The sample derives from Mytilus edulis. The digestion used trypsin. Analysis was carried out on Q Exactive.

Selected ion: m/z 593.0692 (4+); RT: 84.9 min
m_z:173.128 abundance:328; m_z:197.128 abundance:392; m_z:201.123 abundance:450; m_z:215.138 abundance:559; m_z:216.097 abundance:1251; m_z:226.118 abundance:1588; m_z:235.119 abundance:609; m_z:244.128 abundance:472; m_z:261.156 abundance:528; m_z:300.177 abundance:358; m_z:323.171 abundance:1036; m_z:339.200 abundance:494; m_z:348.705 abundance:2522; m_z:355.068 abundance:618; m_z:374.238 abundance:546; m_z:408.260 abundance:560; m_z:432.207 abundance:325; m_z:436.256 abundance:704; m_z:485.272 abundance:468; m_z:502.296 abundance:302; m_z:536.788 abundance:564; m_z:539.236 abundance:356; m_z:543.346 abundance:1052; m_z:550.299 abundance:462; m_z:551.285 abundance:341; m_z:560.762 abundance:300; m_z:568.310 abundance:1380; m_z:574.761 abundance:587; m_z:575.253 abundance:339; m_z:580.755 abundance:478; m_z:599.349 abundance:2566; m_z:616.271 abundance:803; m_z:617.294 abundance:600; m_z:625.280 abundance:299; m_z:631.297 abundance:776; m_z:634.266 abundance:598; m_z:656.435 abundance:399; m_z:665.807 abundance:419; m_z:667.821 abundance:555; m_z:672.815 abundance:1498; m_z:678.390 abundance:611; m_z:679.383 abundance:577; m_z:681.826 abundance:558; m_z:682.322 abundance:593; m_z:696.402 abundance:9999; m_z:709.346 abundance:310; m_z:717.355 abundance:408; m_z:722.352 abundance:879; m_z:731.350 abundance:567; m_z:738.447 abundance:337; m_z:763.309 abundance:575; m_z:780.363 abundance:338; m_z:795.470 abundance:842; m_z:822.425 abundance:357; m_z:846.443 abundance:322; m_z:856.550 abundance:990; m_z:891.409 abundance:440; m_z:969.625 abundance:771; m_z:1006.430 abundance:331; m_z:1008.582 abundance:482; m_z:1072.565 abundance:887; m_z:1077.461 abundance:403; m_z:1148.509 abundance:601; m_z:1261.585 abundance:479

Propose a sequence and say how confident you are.
* STDKSDEKDAALTVLVPPQINK (prob. 0.99)

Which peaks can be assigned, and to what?
m/z 696.40: y6
m/z 599.35: y5
m/z 348.71: y6^2
m/z 226.12: internal-PQ
m/z 672.82: b13-H2O^2
m/z 323.17: internal-PPQ
m/z 722.35: b14-H2O^2
m/z 795.47: y7
m/z 631.30: b12^2
m/z 436.26: internal-PPQI
m/z 1148.51: b11
m/z 634.27: b6
m/z 682.32: b13^2 isotope
m/z 574.76: b11^2
m/z 763.31: b7
m/z 731.35: b14^2
m/z 215.14: internal-LT
m/z 681.83: b13^2
m/z 374.24: y3
m/z 261.16: y2
m/z 339.20: internal-PQI
m/z 1261.59: b12
m/z 244.13: y2-NH3
m/z 485.27: y4-NH3
m/z 550.30: internal-PPQIN
m/z 201.12: internal-TV
m/z 891.41: b8
m/z 1077.46: b10
m/z 197.13: internal-VP
m/z 300.18: y5^2
m/z 539.24: b10^2
m/z 1006.43: b9
m/z 173.13: internal-TV-CO
m/z 432.21: b4
m/z 502.30: y4